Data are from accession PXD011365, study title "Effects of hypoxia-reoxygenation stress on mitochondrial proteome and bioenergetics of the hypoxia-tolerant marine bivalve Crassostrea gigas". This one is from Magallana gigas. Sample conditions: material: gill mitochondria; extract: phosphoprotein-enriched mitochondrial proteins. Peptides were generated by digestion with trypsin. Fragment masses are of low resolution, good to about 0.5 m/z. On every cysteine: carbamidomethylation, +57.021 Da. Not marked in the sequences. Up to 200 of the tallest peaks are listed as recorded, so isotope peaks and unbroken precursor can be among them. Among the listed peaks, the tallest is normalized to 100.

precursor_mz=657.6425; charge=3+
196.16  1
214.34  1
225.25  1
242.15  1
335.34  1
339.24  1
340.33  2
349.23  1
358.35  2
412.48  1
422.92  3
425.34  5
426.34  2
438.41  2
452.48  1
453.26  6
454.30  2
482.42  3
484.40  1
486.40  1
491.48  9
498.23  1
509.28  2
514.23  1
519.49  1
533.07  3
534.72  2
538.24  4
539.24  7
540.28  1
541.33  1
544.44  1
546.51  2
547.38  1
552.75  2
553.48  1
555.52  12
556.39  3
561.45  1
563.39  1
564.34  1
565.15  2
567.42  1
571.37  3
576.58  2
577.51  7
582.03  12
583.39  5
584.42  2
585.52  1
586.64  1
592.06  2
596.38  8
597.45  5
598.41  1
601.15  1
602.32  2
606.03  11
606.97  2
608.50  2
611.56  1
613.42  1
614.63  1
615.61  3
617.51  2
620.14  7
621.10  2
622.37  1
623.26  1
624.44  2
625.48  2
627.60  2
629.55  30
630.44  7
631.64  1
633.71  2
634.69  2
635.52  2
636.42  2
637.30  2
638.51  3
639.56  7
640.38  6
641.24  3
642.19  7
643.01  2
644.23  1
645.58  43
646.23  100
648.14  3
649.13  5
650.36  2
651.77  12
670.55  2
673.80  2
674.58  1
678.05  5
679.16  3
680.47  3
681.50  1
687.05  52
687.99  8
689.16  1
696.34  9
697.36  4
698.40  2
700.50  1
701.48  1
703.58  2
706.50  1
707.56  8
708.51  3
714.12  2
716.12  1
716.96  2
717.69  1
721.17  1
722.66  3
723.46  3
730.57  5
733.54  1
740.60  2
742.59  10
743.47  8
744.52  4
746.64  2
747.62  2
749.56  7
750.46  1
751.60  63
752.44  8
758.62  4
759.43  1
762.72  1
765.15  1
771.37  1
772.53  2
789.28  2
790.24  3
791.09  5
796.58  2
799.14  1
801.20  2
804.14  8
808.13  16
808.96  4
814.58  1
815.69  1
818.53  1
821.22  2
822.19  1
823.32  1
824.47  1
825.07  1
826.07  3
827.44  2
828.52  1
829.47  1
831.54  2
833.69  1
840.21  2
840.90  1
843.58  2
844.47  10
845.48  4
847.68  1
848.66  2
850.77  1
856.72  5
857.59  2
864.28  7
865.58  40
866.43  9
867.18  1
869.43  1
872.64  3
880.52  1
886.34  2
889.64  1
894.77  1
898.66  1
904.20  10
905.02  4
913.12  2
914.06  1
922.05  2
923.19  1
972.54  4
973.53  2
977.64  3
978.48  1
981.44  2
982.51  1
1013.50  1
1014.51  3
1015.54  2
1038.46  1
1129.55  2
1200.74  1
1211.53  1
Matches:
- QLDLEDFEHTFSAYQK, 99%
Modified residues: none
Elemental formula: C89H127N21O30
Precursor error: -0.1 ppm
Cleavages seen: 8 of 15
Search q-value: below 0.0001
Observed mass: 1969.906 Da
Fragment annotation:
ion	m/z
y5	596.38
y7	844.47
y8^2	491.48
y10^2	629.55
y11^2	687.05
y12^2	751.60
y13^2	808.13
y14^2	865.58
y12-H2O^2	742.59
b6-H2O	696.34
b9-H2O^2	555.52
b10-H2O^2	606.03
b15-H2O^2	904.20
precursor-H2O^3	651.77
y7 iso1	845.48